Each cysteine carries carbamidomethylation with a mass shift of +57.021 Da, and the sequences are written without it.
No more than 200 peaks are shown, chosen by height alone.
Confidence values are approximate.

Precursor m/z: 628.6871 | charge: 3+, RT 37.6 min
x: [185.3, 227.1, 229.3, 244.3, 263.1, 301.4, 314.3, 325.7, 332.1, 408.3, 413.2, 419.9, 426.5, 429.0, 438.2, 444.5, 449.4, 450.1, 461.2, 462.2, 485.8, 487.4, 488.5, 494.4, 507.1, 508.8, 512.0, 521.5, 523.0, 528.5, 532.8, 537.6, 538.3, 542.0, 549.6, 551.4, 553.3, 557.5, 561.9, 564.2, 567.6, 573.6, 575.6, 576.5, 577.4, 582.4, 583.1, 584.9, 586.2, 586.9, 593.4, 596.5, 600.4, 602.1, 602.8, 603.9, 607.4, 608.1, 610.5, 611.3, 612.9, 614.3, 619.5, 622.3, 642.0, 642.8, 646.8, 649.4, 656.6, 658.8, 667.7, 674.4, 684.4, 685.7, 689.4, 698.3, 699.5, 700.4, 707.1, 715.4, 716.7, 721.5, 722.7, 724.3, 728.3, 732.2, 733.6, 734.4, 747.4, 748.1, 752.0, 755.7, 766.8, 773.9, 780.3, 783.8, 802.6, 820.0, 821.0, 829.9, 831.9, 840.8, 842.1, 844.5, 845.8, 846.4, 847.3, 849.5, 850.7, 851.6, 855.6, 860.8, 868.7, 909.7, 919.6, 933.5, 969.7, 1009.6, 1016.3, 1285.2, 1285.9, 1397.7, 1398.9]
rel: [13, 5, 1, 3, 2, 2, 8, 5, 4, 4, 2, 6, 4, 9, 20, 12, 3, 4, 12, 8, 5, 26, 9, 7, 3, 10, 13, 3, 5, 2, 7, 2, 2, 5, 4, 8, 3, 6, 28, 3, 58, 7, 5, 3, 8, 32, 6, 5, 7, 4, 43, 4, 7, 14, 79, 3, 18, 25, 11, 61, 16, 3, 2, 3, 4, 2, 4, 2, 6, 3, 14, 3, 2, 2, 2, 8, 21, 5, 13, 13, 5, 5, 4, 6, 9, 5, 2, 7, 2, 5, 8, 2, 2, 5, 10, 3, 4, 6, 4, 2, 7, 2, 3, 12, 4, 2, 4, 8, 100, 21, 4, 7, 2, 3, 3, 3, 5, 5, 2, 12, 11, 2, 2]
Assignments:
- y5, 487.4
- y6, 600.4
- y7, 715.4
- y8, 844.5
- y10^2, 508.8
- y11^2, 582.4
- y13^2, 667.7
- y17^2, 850.7
- b2, 185.3
- b5, 438.2
- b6, 551.4
- b7, 608.1
- b8, 721.5
- b10, 969.7
- b14^2, 699.5
- y7-NH3, 698.3
- b11-H2O^2, 512.0
- y5 M+1, 488.5
Potential peptides:
1. ALPGVIGIFTAEDIPGSVK (very strong)
Formula: C87H142N20O26
Error: -0.5 ppm
Cleavages seen: 11 of 18
Residues whose order the peaks leave open: A1-L2, P3-V5, P15-K19

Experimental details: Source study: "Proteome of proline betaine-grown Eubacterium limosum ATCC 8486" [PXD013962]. organism=Eubacterium limosum. Experimental condition: strain: ATCC 8486; material: cells; medium: defined medium with 50 mM proline betaine; treatment: growth substrate proline betaine. Proteolysis was carried out with trypsin. Acquired on Orbitrap Fusion. Fragments were measured at unit resolution, so match them within 0.5 m/z.